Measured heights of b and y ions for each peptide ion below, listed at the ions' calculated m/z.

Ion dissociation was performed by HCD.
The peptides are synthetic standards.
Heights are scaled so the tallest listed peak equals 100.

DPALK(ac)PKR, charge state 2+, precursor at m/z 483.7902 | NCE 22
175.12 2 y1
213.09 3 b2
284.12 8 b3
342.23 2 y5++
377.75 7 y6++
397.21 4 b4
400.27 9 y3
426.28 100 y7++
567.31 6 b5
570.37 11 y4
683.46 7 y5
754.49 4 y6

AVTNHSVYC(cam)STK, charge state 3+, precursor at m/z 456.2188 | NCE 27
147.11 6 y1
171.11 21 b2
248.16 5 y2
329.65 1 y5++
335.19 7 y3
491.23 41 y8++
495.22 9 y4
548.25 10 y9++
598.77 100 y10++
610.29 2 b6
648.31 15 y11++
658.29 18 y5
709.36 1 b7
757.35 9 y6
844.39 25 y7
981.45 10 y8

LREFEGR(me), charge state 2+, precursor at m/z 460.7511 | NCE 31
189.13 27 y1
246.16 93 y2
270.19 16 b2
375.20 12 y3
399.24 9 b3
404.21 21 y6++
522.27 38 y4
546.30 11 b4
651.31 100 y5
675.35 75 b5
732.37 31 b6

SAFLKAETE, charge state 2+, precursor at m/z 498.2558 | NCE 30
148.06 100 y1
159.08 74 b2
249.11 40 y2
306.14 37 b3
345.69 4 y6++
419.22 24 y7++
449.19 4 y4
577.28 84 y5
618.36 10 b6
690.37 93 y6
747.40 17 b7
837.44 70 y7
848.45 10 b8
908.47 3 y8

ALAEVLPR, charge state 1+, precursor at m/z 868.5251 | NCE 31
175.12 35 y1
256.17 21 b3
272.17 65 y2
385.21 72 b4
385.26 26 y3
484.28 58 b5
484.32 100 y4
597.36 44 b6

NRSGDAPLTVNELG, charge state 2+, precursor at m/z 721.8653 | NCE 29
189.12 19 y2
271.15 5 b2
318.17 4 y3
349.66 13 b7++
358.18 3 b3
406.21 6 b8++
432.21 6 y4
456.73 28 b9++
506.26 9 b10++
530.23 34 b5
563.29 15 b11++
601.27 53 b6
627.81 100 b12++
632.33 2 y6
684.35 3 b13++
698.32 3 b7
811.41 50 b8
842.46 6 y8
912.45 48 b9
1011.52 54 b10
1125.56 17 b11
1254.61 31 b12

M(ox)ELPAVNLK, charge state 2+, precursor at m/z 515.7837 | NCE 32
147.11 8 y1
260.20 7 y2
277.09 38 b2
321.20 11 y6++
374.24 13 y3
377.74 2 y7++
390.17 37 b3
473.31 6 y4
544.35 6 y5
641.40 100 y6
657.33 4 b6
754.48 21 y7
883.52 4 y8

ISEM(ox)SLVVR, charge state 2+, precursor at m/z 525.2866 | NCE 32
175.12 32 y1
201.12 36 b2
274.19 35 y2
330.17 6 b3
360.71 13 y6++
373.26 45 y3
425.23 9 y7++
468.74 16 y8++
477.20 4 b4
486.34 24 y4
564.23 3 b5
573.37 85 y5
677.32 1 b6
720.41 56 y6
849.45 44 y7
936.48 100 y8

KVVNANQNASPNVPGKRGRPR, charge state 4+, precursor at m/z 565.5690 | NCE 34
175.12 4 y1
228.17 2 b2
272.17 2 y2
313.68 2 b6++
327.24 7 b3
377.71 4 b7++
411.91 19 y11+++
434.74 6 b8++
440.93 4 y12+++
441.28 5 b4
462.29 11 y8++
470.25 10 b9++
511.82 5 y9++
512.32 6 b5
568.84 8 y10++
617.37 100 y11++
626.36 5 b6
660.88 43 y12++
696.40 20 y13++
753.42 13 y14++
754.42 12 b7
868.46 4 b8
1026.53 2 b10

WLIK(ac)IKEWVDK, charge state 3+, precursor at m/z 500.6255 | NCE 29
147.11 14 y1
262.14 18 y2
300.17 10 b2
361.21 5 y3
459.26 2 y7++
544.31 41 y8++
547.29 8 y4
600.85 100 y9++
657.40 97 y10++
676.33 10 y5
804.43 14 y6
917.51 17 y7
1087.61 11 y8

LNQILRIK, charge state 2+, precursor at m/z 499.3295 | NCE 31
147.11 15 y1
228.13 43 b2
260.20 9 y2
356.19 41 b3
369.73 9 b6++
385.77 20 y6++
416.30 26 y3
442.79 74 y7++
469.28 7 b4
529.38 78 y4
642.47 76 y5
738.46 15 b6
770.52 100 y6
851.55 9 b7
884.57 33 y7

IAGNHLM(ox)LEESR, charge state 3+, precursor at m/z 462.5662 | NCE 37
175.12 28 y1
185.13 19 b2
262.15 100 y2
377.19 6 b7++
391.19 28 y3
493.25 32 b5
515.75 28 y8++
520.24 32 y4
601.29 8 y10++
633.32 58 y5
636.80 13 y11++
780.36 38 y6
893.44 28 y7
1030.50 4 y8

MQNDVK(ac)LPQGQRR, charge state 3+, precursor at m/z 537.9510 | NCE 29
260.11 12 b2
371.21 5 y6++
374.15 1 b3
427.75 5 y7++
489.18 1 b4
512.80 16 y8++
562.34 21 y9++
619.85 15 y10++
676.87 100 y11++
740.90 24 y12++
741.41 11 y6